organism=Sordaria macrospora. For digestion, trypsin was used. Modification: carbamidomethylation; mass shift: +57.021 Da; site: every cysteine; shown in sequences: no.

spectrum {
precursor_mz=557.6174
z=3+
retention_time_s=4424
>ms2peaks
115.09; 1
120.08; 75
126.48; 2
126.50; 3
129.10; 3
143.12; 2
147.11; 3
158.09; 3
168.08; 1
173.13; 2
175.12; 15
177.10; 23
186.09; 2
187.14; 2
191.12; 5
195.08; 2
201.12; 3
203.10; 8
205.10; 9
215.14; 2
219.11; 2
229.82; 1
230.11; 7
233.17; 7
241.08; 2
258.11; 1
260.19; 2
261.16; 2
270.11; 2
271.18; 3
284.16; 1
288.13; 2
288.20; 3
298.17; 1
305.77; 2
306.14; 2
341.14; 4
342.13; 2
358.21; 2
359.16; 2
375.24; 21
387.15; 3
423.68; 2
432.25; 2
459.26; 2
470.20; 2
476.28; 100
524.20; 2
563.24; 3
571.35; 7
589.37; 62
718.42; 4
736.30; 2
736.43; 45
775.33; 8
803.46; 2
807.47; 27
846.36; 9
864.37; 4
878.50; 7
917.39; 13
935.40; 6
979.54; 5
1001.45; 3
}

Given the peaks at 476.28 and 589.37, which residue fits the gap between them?
The two peaks differ by 113.09; this matches leucine or isoleucine (L/I), residue mass 113.08.

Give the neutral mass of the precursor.
The value is 1669.830 Da, the product of (m/z − 1.00728) and 3.

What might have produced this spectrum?
GFTQEETAAFLTSLR
Confidence in the match: confident, 99%

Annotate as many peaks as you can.
476.28,y4
120.08,immonium F
589.37,y5
736.43,y6
807.47,y7
177.10,a2
375.24,y3
175.12,y1
917.39,b9-H2O
205.10,b2
846.36,b8-H2O
775.33,b7-H2O
571.35,y5-H2O
230.11,int. TQ
233.17,int. FL-CO
878.50,y8
935.40,b9
979.54,y9
191.12,int. AF-CO
864.37,b8
718.42,y6-H2O
341.14,int. TQE-H2O
288.20,y2
387.15,int. QEE
201.12,int. SL
563.24,b5
271.18,y2-NH3
158.09,y1-NH3
215.14,int. LT
173.13,int. SL-CO
219.11,int. AF
359.16,int. TQE
261.16,int. FL
358.21,y3-NH3
187.14,int. LT-CO
306.14,b3
459.26,y4-NH3
288.13,b3-H2O
258.11,int. QE

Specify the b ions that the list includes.
b2, b3, b5, b8 and b9.

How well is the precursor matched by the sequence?
The theoretical value, m/z 557.6177, yields a relative error of -0.5 ppm.

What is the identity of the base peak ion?
m/z 476.28 is identified as y4, representing the last 4 residues (TSLR), charge 1+.